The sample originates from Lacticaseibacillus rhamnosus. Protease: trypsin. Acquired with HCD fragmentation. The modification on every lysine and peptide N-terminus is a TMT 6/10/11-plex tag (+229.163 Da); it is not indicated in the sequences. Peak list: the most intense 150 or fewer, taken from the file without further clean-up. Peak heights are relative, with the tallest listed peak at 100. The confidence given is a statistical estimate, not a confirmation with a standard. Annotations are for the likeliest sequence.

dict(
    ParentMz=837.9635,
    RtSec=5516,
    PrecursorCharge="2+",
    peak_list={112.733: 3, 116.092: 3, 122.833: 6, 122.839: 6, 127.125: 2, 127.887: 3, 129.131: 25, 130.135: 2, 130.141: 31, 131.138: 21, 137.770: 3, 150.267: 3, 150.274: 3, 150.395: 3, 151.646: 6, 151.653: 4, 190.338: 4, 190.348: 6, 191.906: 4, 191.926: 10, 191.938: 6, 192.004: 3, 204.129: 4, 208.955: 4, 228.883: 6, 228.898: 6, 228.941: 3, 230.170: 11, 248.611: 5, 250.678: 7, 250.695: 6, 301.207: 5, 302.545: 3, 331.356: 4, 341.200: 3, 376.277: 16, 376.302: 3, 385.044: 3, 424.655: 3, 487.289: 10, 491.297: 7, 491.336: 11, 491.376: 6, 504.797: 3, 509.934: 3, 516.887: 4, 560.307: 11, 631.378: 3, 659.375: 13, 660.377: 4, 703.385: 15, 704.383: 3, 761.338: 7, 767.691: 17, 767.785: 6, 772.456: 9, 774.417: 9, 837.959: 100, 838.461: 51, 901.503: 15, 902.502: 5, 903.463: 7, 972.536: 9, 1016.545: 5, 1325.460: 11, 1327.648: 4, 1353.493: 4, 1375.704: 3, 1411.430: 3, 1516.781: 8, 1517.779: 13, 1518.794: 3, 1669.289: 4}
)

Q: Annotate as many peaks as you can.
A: 376.277 is y1 +K | 491.297 is y2 +D | 703.385 is y4 +PD | 774.417 is y5 +A | 903.463 is y6 +E | 1016.545 is y7 +I | 301.207 is b1 +A | 560.307 is b3 +MQ | 659.375 is b4 +V | 772.456 is b5 +I | 901.503 is b6 +E | 972.536 is b7 +A | 631.378 is a4 | 837.959 is prec++ | 230.170 is cleaved tag | 127.125 is reporter ion | 129.131 is reporter ion | 130.135 is reporter ion | 130.141 is reporter ion | 131.138 is reporter ion | 660.377 is b4 iso1 | 704.383 is y4 iso1 | 838.461 is prec++ iso1 | 902.502 is b6 iso1

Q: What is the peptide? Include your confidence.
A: AMQVIEAPDDK, 99%

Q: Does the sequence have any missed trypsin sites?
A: Zero missed sites.

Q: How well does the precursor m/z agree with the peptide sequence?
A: The mass error is +3.6 ppm, as the calculated m/z is 837.9605.